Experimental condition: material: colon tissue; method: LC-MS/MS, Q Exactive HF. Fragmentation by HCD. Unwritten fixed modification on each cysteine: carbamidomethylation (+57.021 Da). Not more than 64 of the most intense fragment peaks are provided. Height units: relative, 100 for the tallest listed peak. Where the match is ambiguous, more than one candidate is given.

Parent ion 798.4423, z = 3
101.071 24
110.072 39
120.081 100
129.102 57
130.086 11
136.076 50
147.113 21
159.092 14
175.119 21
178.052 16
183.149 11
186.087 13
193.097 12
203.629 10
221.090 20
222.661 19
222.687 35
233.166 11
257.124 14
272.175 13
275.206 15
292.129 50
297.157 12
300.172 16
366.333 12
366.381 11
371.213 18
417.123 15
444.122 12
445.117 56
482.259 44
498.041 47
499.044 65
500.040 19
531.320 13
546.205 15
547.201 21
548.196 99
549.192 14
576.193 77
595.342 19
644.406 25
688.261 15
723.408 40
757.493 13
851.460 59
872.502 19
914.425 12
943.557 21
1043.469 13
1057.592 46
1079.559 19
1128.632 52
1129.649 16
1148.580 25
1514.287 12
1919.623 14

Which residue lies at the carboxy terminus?
K, lysine.

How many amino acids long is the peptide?
23 residues in total.

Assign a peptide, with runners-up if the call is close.
PPSTVLQQIDSVANADIINAAKK
Estimated confidence: secure, 99%
Other possibilities: none close

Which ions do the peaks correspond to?
851.460,b8
129.102,y1-H2O
1128.632,y11
1057.592,y10
482.259,b5
723.408,b7
644.406,y6
1148.580,b11-H2O
101.071,Imm-Q
943.557,y9
147.113,y1
595.342,b6
1079.559,b10
275.206,y2
257.124,int(ANA)
757.493,y7
531.320,y5
130.086,y1-NH3